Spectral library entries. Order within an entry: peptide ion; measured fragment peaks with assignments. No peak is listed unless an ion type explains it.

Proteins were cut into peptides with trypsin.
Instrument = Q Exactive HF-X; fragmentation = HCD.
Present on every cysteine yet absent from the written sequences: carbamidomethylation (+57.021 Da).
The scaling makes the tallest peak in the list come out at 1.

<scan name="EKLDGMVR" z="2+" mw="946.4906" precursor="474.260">
<mass>102.0568 112.0889 158.0945 175.1215 240.1376 257.1646 258.1471 274.1922 353.2231 371.2340 401.2251 405.2352 409.7365 462.2557 465.2544 468.2500 577.2834 690.3701</mass>
<RelativeIntensity>0.04 0.07 0.13 0.48 0.61 0.05 0.06 0.07 0.16 0.12 0.04 0.03 0.18 0.63 0.33 0.06 0.73 1.00</RelativeIntensity>
<annotation>"a1" "immonium R-17" "y1-17" "y1" "b2-18" "y2-17" "b2" "y2" "b3-18" "b3" "y7-17^2" "y3" "y7^2" "y4" "prec-18^2" "b4-18" "y5" "y6"</annotation>
</scan>
Probability: 0.99

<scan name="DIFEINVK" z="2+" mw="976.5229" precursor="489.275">
<mass>120.0827 129.1043 130.0883 147.1150 186.1265 201.1262 214.1218 228.1378 229.1215 246.1848 249.1269 277.1221 327.2061 339.1716 343.2027 357.1806 360.2288 375.2181 376.1914 390.2070 456.2522 473.3147 504.2519 584.3491 602.3594 732.4094 749.4294</mass>
<RelativeIntensity>0.18 0.03 0.02 0.05 0.01 1.00 0.01 0.04 0.12 0.04 0.05 0.10 0.02 0.02 0.03 0.03 0.08 0.03 0.01 0.03 0.01 0.16 0.05 0.02 0.14 0.01 0.39</RelativeIntensity>
<annotation>"immonium F" "y1-18" "y1-17" "y1" "internal NV-28" "a2" "internal NV" "internal IN" "b2" "y2" "internal FE-28" "internal FE" "internal INV" "internal EIN-18" "y3-17" "internal EIN" "y3" "y6^2" "b3" "internal IFE" "internal EINV" "y4" "internal FEIN" "y5-18" "y5" "y6-17" "y6"</annotation>
</scan>
Probability: 0.99

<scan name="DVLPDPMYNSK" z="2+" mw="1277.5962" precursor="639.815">
<mass>129.1041 130.0881 136.0777 147.1150 185.0948 187.1104 213.0899 215.1057 328.1913 331.1659 348.1941 370.1802 476.2222 506.2159 511.2574 532.7646 604.2525 642.3015 721.3438 722.3345 739.3542 854.3839 951.4362 1064.5206</mass>
<RelativeIntensity>0.14 0.04 0.04 0.07 0.10 0.75 0.33 1.00 0.09 0.05 0.08 0.14 0.33 0.03 0.10 0.11 0.04 0.04 0.04 0.04 0.91 0.10 0.67 0.05</RelativeIntensity>
<annotation>"y1-18" "y1-17" "immonium Y" "y1" "internal PD-28" "a2" "internal PD" "b2" "b3" "y3-17" "y3" "y6^2" "y8^2" "internal PMYN" "y4" "y9^2" "internal PDPMY" "y5" "y6-18" "y6-17" "y6" "y7" "y8" "y9"</annotation>
</scan>
Probability: 0.99